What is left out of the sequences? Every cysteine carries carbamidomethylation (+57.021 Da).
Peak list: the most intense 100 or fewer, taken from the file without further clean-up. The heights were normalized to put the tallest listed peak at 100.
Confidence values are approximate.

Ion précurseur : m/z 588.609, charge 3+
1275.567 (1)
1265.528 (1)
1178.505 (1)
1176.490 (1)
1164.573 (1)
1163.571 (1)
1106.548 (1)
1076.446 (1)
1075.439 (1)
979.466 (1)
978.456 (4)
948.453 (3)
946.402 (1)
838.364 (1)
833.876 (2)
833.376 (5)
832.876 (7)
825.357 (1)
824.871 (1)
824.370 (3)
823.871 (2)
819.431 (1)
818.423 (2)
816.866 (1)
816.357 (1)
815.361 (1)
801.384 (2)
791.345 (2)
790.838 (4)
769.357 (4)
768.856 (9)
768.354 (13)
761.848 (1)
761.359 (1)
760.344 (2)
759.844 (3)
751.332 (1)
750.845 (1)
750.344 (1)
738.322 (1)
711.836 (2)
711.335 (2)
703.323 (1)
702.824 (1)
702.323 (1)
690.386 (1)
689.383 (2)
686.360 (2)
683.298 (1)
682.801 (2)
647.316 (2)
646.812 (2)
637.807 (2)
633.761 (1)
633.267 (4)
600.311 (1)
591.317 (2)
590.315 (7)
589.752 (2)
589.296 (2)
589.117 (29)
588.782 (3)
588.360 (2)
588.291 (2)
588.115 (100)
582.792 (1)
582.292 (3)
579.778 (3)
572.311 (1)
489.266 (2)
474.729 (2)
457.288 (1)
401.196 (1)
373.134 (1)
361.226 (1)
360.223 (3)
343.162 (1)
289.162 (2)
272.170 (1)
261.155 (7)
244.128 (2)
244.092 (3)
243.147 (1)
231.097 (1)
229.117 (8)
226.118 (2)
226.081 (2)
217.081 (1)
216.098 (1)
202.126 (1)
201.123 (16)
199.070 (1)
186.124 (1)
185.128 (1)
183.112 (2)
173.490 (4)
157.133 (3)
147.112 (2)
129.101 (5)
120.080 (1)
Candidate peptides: {"VENEEGKCEVTEVNK": "99%"}
Modified residues: only the fixed ones | Elemental formula: C71H118N20O30S | Calculated monoisotopic mass: 1762.8043 Da | Intensity explained: 45% | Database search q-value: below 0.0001 | Protein: Activator of 90 kDa heat shock protein ATPase homolog 1 (Ahsa1, Q8BK64) | Location: 49-63 | Organism: Mus musculus | Residues the ladder does not order: none
Labelled peaks: {"147.112": "y1", "261.155": "y2", "360.223": "y3", "489.266": "y4", "590.315": "y5", "689.383": "y6", "818.423": "y7", "978.456": "y8", "1106.548": "y9", "1163.571": "y10", "582.292": "y10(2+)", "646.812": "y11(2+)", "711.335": "y12(2+)", "768.354": "y13(2+)", "832.876": "y14(2+)", "229.117": "b2", "343.162": "b3", "946.402": "b8", "1075.439": "b9", "1275.567": "b11", "129.101": "y1-H2O", "243.147": "y2-H2O", "244.128": "y2-NH3", "572.311": "y5-H2O", "801.384": "y7-NH3", "401.196": "y7-NH3(2+)", "637.807": "y11-H2O(2+)", "702.323": "y12-H2O(2+)", "759.844": "y13-NH3(2+)", "823.871": "y14-H2O(2+)", "824.370": "y14-NH3(2+)", "201.123": "a2", "186.124": "internal GK", "216.098": "internal EN-CO", "226.081": "internal EN-H2O", "231.097": "internal TE", "244.092": "internal EN", "373.134": "internal ENE", "202.126": "a2 iso1", "361.226": "y3 iso1", "582.792": "y10(2+) iso1", "591.317": "y5 iso1", "647.316": "y11(2+) iso1", "690.386": "y6 iso1", "702.824": "y12-H2O(2+) iso1", "703.323": "y12-H2O(2+) iso2", "711.836": "y12(2+) iso1", "760.344": "y13-NH3(2+) iso1", "768.856": "y13(2+) iso1", "769.357": "y13(2+) iso2", "819.431": "y7 iso1", "824.871": "y14-NH3(2+) iso1", "833.376": "y14(2+) iso1", "833.876": "y14(2+) iso2", "979.466": "y8 iso1", "1076.446": "b9 iso1", "1164.573": "y10 iso1"}

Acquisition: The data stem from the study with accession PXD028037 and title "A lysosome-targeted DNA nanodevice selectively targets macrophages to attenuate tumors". The sample was taken from Mus musculus. Protease for the digest: trypsin. MS instrument: Orbitrap Fusion Lumos | fragmentation: HCD.